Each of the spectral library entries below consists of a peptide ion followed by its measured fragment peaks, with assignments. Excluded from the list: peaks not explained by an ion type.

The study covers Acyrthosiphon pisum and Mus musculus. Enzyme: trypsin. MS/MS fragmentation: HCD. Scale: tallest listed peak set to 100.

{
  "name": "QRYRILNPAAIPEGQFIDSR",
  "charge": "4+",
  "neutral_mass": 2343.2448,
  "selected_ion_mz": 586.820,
  "mz": [592.338,262.151,648.880,556.820,637.330,120.081,822.410,472.775,227.103,490.262,377.178,199.108,1048.506,951.453,761.928,175.119,927.516,790.440,284.124,186.087,854.969,854.468,521.301,805.383,765.389,158.092,583.828,1183.671,412.183,933.442,1166.644,524.757,464.262,583.333,748.363,548.307,136.076,512.788,245.124,1031.483],
  "intensity": [100,57,49,39,32,30,25,23,18,17,16,15,12,12,11,9,9,8,7,7,7,6,6,5,5,5,5,5,4,4,4,4,4,4,4,4,3,3,3,2],
  "label": ["b10^2+","y2","b11^2+","b9^2+","y5","immonium F","y7","b7^2+","internal-PE","y4","y3","internal-PE-CO","y9","y8","b13^2+","y1","b7-NH3","b14^2+","internal-PEG","internal-GQ","b15^2+ iso1","b15^2+","b8^2+","y7-NH3","y6","y1-NH3","b10-NH3^2+","b10","internal-PEGQ","y8-H2O","b10-NH3","y9^2+","b7-NH3^2+","b10-H2O^2+","y6-NH3","b9-NH3^2+","immonium Y","b8-NH3^2+","y2-NH3","y9-NH3"]
}
Assignment confidence: firm